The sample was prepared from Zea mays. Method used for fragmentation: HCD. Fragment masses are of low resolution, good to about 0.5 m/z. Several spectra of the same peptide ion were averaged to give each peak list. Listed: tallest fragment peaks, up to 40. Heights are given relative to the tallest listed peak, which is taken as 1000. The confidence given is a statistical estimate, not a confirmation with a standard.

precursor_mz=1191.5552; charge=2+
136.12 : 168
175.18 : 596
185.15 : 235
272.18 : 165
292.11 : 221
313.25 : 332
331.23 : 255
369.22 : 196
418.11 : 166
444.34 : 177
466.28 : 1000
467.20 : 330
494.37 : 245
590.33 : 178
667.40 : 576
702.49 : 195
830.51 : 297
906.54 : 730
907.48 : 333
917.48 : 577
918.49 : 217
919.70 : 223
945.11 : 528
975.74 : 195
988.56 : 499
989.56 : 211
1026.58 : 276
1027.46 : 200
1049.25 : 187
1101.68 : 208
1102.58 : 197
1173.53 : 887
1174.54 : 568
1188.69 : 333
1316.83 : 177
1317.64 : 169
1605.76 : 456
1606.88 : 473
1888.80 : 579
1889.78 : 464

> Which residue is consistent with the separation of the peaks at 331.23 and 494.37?
The difference is 163.14, which corresponds to tyrosine (Y), residue mass 163.06.

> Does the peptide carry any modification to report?
Yes, report carbamidomethylation on C8.

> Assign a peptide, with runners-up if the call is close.
TTQYPSVC(+57.02)EQSLASYGGSPPPR (99%)

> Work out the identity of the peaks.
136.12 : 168 immonium Y
175.18 : 596 y1 or a2
185.15 : 235 b2-H2O
272.18 : 165 y2
292.11 : 221 n/a
313.25 : 332 b3-H2O
331.23 : 255 b3
369.22 : 196 y3
418.11 : 166 n/a
444.34 : 177 n/a
466.28 : 1000 y4
467.20 : 330 y4 isotope
494.37 : 245 b4
590.33 : 178 n/a
667.40 : 576 y7
702.49 : 195 n/a
830.51 : 297 y8
906.54 : 730 n/a
907.48 : 333 n/a
917.48 : 577 y9
918.49 : 217 y9 isotope
919.70 : 223 n/a
945.11 : 528 y18^2
975.74 : 195 n/a
988.56 : 499 y10
989.56 : 211 y10 isotope
1026.58 : 276 y19^2
1027.46 : 200 n/a
1049.25 : 187 n/a
1101.68 : 208 y11
1102.58 : 197 n/a
1173.53 : 887 n/a
1174.54 : 568 n/a
1188.69 : 333 y12
1316.83 : 177 y13
1317.64 : 169 y13 isotope
1605.76 : 456 y15
1606.88 : 473 y15 isotope
1888.80 : 579 y18
1889.78 : 464 y18 isotope

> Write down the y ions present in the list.
y2, y3, y4, y7, y8, y9, y10, y11, y12, y13, y15, y18 and y19.

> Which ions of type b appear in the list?
b3 and b4.

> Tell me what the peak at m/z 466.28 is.
The annotation at m/z 466.28 is y4, which stands for the last 4 residues (PPPR), charge 1+.

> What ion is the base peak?
m/z 466.28 is identified as y4, representing the last 4 residues (PPPR), charge 1+.